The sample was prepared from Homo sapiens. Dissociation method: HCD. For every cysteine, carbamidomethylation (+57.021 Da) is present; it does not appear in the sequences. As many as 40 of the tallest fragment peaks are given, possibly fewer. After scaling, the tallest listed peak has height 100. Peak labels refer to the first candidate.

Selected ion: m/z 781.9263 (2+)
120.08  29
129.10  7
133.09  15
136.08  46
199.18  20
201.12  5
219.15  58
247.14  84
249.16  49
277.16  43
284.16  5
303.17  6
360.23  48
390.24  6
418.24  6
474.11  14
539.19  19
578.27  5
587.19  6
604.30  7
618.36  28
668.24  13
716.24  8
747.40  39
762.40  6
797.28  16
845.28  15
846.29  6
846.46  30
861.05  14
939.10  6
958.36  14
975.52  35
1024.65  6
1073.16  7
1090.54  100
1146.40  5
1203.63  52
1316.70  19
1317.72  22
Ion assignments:
120.08: imm. F
201.12: internal SL
219.15: a2
247.14: b2
360.23: b3
418.24: y4
618.36: y6
747.40: y7
846.46: y8
975.52: y9
1090.54: y10
1203.63: y11
1316.70: y12
1317.72: b12
Peptide call: FVLIDEVESLTAAR
Estimated probability: 99%
PTMs: none
Calculated mass: 1561.8352 Da
Backbone bonds with an ion: 9 of 13
From protein: Pachytene checkpoint protein 2 homolog (TRIP13, Q15645)
Location: 248-261
Taxon: Homo sapiens
Residues whose order the peaks leave open: F1-V2, S9-L10, T11-A12, A13-R14